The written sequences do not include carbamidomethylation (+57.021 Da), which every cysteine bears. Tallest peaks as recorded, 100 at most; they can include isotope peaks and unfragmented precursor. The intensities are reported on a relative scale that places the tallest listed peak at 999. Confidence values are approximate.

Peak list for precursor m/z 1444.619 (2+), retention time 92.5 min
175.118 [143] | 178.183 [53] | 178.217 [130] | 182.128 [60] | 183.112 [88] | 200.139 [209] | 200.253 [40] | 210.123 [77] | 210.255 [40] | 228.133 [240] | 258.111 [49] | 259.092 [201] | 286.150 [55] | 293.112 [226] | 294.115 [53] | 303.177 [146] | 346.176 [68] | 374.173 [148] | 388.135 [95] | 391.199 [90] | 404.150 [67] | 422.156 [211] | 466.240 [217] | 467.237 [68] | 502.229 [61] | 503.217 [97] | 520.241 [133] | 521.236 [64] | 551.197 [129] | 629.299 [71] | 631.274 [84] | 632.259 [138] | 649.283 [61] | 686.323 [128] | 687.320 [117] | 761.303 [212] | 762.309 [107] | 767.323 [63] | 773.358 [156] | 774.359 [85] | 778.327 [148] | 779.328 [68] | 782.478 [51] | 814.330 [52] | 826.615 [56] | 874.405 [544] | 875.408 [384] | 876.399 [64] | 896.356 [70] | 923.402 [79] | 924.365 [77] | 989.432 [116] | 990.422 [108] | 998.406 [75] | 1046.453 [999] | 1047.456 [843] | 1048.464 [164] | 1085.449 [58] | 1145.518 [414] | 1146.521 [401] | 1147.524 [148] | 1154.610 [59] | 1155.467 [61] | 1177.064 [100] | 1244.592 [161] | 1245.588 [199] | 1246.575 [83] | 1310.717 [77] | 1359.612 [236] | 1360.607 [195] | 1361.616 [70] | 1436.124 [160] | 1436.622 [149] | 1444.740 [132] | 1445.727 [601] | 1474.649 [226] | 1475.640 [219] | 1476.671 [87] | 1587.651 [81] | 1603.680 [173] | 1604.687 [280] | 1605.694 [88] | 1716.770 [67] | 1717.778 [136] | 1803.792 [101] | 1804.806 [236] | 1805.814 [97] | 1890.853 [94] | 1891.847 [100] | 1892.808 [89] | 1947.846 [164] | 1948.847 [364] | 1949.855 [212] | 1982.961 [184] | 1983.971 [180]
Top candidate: QVYEEEYGSSLEDDVVGDTSGYYQR
ID confidence: confident
Intensity explained: 77%
Precursor neutral mass: 2887.223 Da
Order taken from the database: Q1-V2
Interpreted peaks: 1046.45 (y9), 1047.46 (y9 isotope), 874.41 (y7), 1145.52 (y10), 1146.52 (y10 isotope), 875.41 (y7 isotope), 1948.85 (y18 isotope), 1604.69 (y14 isotope), 228.13 (b2), 1359.61 (y12), 1474.65 (y13), 293.11 (internal YE), 1475.64 (y13 isotope), 466.24 (y3), 761.30 (b6-NH3), 1949.86 (y18 2nd isotope), 422.16 (internal YEE), 200.14 (a2), 259.09 (internal EE), 1245.59 (y11 isotope), 1360.61 (y12 isotope), 1603.68 (y14), 1947.85 (y18), 1048.46 (y9 2nd isotope), 1244.59 (y11), 1436.12 (parent-NH3^2+), 773.36 (y6), 1436.62 (parent-NH3^2+ isotope), 374.17 (b3-NH3), 778.33 (b6), 1147.52 (y10 2nd isotope), 303.18 (y2), 175.12 (y1), 632.26 (b5-NH3), 1717.78 (y15 isotope), 520.24 (b4), 551.20 (internal YEEE), 686.32 (y5), 989.43 (y8), 762.31 (b6-NH3 isotope), 1803.79 (y16), 1891.85 (y17 isotope), 503.22 (b4-NH3), 388.14 (internal EEE), 1890.85 (y17), 391.20 (b3), 1605.69 (y14 2nd isotope), 774.36 (y6 isotope), 631.27 (b5-H2O), 924.37 (b7-NH3), 210.12 (b2-H2O), 998.41 (b8), 629.30 (y4), 1361.62 (y12 2nd isotope), 779.33 (b6 isotope), 1716.77 (y15), 649.28 (b5), 1155.47 (b10-NH3), 502.23 (b4-H2O), 1085.45 (b9), 286.15 (y2-NH3), 294.12 (internal YE isotope)

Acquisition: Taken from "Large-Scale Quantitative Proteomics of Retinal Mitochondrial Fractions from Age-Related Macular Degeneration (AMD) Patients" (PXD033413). The biological source of the sample is Homo sapiens. Experimental condition: material: retinal pigment epithelium, organelle-enriched fraction; clinical group: early AMD (Minnesota Grading System stage 2). Enzyme: trypsin. Instrument for these spectra: Orbitrap Fusion Lumos.